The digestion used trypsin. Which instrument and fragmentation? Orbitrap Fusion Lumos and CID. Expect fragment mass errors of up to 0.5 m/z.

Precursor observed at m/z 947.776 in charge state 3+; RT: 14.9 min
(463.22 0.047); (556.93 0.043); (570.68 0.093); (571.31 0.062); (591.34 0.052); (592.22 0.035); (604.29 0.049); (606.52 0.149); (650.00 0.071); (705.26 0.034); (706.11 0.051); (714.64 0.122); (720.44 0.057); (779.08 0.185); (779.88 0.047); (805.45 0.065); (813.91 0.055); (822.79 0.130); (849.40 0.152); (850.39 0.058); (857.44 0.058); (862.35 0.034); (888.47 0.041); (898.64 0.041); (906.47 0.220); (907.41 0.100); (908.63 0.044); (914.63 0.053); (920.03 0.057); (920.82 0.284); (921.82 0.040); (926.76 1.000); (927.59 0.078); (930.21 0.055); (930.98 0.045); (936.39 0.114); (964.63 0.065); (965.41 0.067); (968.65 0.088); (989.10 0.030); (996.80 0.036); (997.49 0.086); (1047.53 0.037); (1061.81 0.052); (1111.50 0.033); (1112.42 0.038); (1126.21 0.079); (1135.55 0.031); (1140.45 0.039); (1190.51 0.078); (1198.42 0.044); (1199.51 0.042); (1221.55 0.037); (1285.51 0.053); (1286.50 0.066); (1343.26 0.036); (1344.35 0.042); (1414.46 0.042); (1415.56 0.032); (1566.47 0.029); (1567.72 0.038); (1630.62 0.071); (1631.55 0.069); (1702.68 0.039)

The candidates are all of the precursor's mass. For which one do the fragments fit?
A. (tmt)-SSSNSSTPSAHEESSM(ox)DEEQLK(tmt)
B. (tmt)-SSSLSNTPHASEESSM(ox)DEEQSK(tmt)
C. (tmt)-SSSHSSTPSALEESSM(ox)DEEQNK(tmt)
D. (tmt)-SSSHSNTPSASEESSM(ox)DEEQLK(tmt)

Option B: (tmt)-SSSLSNTPHASEESSM(ox)DEEQSK(tmt).

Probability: 99%
Explained peaks: y3 at 591.34 | y4 at 720.44 | y5 at 849.40 | y6 at 964.63 | y7 at 1111.50 | y8 at 1198.42 | y9 at 1285.51 | y12 at 1630.62 | y14^2 at 920.03 | y15^2 at 968.65 | b4 at 604.29 | b6 at 805.45 | b7 at 906.47 | b9 at 1140.45 | b9^2 at 570.68 | b10^2 at 606.52 | b11^2 at 650.00 | b12^2 at 714.64 | b13^2 at 779.08 | b14^2 at 822.79 | b19^2 at 1126.21 | b7-H2O at 888.47 | y5 13C at 850.39 | b7 13C at 907.41 | y12 13C at 1631.55